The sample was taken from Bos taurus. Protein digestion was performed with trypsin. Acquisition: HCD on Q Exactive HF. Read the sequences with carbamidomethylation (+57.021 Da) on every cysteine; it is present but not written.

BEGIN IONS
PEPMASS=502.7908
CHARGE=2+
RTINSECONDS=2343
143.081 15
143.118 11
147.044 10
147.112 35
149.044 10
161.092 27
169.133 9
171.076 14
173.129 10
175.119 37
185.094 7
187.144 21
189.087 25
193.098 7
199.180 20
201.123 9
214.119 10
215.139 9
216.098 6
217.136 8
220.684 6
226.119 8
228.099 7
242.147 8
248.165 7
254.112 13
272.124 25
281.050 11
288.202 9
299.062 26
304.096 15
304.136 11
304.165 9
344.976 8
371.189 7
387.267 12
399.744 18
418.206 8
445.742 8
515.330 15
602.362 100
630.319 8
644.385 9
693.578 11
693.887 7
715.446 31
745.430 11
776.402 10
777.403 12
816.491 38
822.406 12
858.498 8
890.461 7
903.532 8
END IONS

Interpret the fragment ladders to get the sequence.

Neutral mass 1003.567 Da (precursor m/z 502.7908, 2+).

We read the y series from the C-terminus, starting from water plus a proton (19.018):
y1 175.119: +156.101 = R
y2 288.202: +113.083 = L/I
y3 387.267: +99.065 = V
y4 515.330: +128.063 = Q
y5 602.362: +87.032 = S
y6 715.446: +113.084 = L/I
y7 816.491: +101.045 = T
y8 903.532: +87.041 = S
Remaining mass between the last y ion and MH+: 101.04 = T

With a calculated mass of 1003.566 Da, TSTLSQVLR is the matched peptide. Telling L from I takes more than these masses.

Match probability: 99%
Peak annotations:
* 161.092 = a2
* 171.076 = b2-H2O
* 173.129 = int. LS-CO
* 175.119 = y1
* 187.144 = int. TL-CO
* 189.087 = b2
* 201.123 = int. LS
* 215.139 = int. TL
* 216.098 = int. SQ
* 272.124 = b3-H2O
* 288.202 = y2
* 387.267 = y3
* 399.744 = y7-H2O 2+
* 515.330 = y4
* 602.362 = y5
* 715.446 = y6
* 816.491 = y7
* 903.532 = y8